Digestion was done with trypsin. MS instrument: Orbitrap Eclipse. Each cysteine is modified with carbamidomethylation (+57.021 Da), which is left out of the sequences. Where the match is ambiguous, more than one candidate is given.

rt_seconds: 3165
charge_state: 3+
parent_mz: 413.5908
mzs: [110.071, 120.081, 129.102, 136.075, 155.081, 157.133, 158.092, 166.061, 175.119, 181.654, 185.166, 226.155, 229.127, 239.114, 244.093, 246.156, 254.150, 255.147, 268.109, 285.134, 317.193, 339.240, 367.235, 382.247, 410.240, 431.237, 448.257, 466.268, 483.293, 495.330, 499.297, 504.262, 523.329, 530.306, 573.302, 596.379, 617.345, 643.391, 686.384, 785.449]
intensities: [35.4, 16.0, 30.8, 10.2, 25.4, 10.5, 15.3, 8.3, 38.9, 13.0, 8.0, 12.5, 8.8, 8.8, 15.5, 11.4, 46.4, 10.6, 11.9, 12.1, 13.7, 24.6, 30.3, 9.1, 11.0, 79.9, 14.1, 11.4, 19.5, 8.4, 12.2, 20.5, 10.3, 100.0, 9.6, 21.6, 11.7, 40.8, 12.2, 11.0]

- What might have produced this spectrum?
  TKPGVIIVNAAR
Probability: 0.99
Could also be: n/a

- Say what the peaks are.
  {"internal PG": 155.081, "y1-NH3": 158.092, "y1": 175.119, "internal KP": 226.155, "y2-NH3": 229.127, "y2": 246.156, "internal PGV": 254.150, "y3": 317.193, "internal PGVI": 367.235, "internal KPGV": 382.247, "y4": 431.237, "b5-NH3": 466.268, "b5": 483.293, "y5": 530.306, "b6": 596.379, "y6": 643.391}

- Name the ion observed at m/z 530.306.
  For m/z 530.306, the assignment is y5: the last 5 residues (VNAAR), charge 1+.

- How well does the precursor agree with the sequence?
  Against the calculated m/z of 413.5908, the error is -0.1 ppm.

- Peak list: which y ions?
  y1, y2, y3, y4, y5 and y6.

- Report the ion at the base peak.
  m/z: 530.306 | Ion: y5 | Description: the last 5 residues (VNAAR), charge 1+